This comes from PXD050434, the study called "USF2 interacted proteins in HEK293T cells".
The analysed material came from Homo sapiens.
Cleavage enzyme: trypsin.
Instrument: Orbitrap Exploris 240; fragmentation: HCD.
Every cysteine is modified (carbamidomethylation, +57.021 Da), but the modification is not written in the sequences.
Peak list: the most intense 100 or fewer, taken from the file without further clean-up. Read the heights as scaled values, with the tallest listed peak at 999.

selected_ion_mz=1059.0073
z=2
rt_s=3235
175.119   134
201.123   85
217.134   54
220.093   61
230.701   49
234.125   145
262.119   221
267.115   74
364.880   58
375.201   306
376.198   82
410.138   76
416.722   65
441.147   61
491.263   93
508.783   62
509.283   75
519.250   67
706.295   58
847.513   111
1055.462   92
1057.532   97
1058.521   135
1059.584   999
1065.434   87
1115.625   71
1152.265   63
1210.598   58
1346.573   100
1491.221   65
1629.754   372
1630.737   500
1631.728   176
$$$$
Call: NFLLPSVQYAMFCGWQR 0.90
PTMs: only the fixed ones
Chemical formula: C98H141N25O24S2
Error: -1.1 ppm
Share of listed intensity explained: 30%
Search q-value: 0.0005
Source protein: E3 ubiquitin-protein ligase HERC2 (HERC2, O95714)
Protein positions: 1682-1698
Precursor neutral mass: 2116.000 Da
Order not fixed by the main ion series: N1-F2, P5-V7, Q8-Y9, A10-F12, C13-Q16
Fragment assignments:
y1 175.119
a2 234.125
b2 262.119
b3 375.201
y5 706.295
y8 1055.462
y10 1346.573
y13 1629.754